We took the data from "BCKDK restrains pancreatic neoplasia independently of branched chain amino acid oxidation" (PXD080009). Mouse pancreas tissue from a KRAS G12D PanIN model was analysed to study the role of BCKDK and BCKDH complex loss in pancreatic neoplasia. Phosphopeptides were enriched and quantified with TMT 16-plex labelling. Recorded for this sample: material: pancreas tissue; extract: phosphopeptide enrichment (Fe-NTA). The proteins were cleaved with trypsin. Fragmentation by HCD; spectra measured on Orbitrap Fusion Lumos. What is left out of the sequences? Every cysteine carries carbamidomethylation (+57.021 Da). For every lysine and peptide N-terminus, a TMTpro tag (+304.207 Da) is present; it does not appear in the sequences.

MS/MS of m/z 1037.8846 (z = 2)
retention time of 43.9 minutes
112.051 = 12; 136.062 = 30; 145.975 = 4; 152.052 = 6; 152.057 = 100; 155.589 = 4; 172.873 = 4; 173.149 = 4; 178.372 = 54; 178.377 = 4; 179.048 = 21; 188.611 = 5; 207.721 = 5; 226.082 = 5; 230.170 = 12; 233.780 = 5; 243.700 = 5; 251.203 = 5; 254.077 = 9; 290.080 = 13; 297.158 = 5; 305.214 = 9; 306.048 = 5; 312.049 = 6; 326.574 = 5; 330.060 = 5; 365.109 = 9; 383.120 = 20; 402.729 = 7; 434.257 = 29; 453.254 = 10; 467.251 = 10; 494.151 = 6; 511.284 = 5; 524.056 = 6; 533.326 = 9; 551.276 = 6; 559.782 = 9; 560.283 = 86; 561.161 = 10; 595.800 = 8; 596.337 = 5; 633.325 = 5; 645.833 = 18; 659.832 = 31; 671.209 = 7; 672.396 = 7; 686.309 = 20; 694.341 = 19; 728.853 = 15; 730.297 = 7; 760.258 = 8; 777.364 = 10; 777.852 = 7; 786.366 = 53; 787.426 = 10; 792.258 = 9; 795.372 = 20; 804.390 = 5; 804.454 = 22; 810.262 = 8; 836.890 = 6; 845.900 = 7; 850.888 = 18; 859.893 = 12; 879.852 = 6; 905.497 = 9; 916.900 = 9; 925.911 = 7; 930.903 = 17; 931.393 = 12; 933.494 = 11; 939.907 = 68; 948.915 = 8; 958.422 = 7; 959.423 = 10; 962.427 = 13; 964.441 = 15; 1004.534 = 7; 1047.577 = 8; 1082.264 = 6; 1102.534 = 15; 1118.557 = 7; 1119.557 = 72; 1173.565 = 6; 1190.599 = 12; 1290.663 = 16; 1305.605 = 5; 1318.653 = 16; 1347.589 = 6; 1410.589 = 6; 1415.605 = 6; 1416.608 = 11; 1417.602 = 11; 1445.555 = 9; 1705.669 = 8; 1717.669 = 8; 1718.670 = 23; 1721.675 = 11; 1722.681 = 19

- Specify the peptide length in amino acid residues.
  14 residues in total.

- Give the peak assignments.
  y1 +C = 179.048, b1 +E = 434.257, b2 +V = 533.326, b4 +RD = 804.454, b5 +E = 933.494, b6 +A = 1004.534, b7 +D = 1119.557, b7^2 = 560.283, b8 +A = 1190.599, b8^2 = 595.800, b9 +Q = 1318.653, b9^2 = 659.832, y2-H2O = 290.080, b3-NH3 = 672.396, b4-NH3 = 787.426, b7-NH3 = 1102.534, b7-H2O^2 = 551.276, b8-NH3 = 1173.565, b10-H3PO4^2 = 694.341, a5 = 905.497, a9 = 1290.663, tag ion = 305.214

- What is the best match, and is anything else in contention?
  EVRDEADAQS(+79.97)S(+79.97)DEC - 99%

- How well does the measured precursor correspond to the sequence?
  By calculation the m/z is 1037.8853, which means an error of -0.7 ppm.

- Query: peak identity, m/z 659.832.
  m/z 659.832 is identified as b9^2, representing the first 9 residues (EVRDEADAQ), charge 2+.

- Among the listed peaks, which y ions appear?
  y1.

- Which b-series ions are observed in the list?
  b1, b2, b4, b5, b6, b7, b8 and b9.